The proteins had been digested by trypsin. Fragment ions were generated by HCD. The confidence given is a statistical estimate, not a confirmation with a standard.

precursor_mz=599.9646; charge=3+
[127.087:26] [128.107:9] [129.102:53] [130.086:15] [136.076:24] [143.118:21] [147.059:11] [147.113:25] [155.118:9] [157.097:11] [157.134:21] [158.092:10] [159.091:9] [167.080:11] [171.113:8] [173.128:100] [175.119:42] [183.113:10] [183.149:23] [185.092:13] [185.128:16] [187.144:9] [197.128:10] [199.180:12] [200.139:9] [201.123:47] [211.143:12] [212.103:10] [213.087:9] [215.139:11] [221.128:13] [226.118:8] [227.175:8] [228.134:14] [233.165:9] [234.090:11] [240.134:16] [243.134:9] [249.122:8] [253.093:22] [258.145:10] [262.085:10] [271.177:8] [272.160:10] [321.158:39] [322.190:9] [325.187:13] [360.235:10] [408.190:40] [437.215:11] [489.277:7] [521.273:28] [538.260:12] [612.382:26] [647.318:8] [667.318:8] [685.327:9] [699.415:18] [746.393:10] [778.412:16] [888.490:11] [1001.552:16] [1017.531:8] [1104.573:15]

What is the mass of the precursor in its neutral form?
M = (m/z − 1.00728) × 3 = 1796.872 Da.

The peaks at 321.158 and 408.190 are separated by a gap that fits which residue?
The gap comes to 87.032. The residue that fits is serine (S), residue mass 87.032.

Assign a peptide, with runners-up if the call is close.
ALHDTFSTFGSILSC(pam)K - fairly high, 90%

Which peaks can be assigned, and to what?
129.102 y1-H2O, 130.086 y1-NH3, 147.113 y1, 157.134 a2, 185.128 b2, 240.134 internal-GSI-H2O, 258.145 internal-GSI, 321.158 y2, 322.190 b3, 408.190 y3, 437.215 b4, 521.273 y4, 538.260 b5, 667.318 b6-H2O, 685.327 b6, 778.412 y7